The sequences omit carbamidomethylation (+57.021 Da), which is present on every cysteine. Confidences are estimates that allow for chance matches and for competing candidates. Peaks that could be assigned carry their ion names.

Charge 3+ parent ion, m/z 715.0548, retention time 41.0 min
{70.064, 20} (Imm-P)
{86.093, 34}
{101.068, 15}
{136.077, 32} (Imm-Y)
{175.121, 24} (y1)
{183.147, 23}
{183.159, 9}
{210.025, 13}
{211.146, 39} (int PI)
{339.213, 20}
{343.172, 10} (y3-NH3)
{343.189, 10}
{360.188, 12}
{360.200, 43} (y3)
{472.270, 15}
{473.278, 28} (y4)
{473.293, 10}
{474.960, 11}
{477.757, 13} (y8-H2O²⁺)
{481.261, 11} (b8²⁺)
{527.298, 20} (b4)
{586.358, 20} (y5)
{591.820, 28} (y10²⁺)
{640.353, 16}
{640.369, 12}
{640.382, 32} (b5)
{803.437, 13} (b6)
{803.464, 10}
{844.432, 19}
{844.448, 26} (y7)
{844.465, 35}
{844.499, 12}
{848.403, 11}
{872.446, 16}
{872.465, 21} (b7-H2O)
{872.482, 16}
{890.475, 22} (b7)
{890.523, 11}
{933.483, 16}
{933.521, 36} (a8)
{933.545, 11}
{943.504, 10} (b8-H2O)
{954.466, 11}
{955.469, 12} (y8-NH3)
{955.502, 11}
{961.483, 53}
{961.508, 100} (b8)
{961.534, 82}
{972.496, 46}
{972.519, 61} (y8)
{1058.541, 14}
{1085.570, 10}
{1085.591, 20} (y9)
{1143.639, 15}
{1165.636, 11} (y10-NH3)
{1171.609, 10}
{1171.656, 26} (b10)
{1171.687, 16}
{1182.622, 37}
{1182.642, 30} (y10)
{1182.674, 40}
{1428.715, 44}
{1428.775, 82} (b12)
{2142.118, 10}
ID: RLQEIYSAPIQEELIGQR
Assignment confidence: confident
Modified residues: none | Error: -0.3 ppm | Share of listed intensity explained: 51% | Precursor neutral mass: 2142.143 Da | Order not fixed by the main ion series: R1-E4, G16-Q17

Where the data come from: The sample was prepared from Streptomyces globisporus. Proteins were proteolysed with trypsin. Instrument of acquisition: TripleTOF 5600.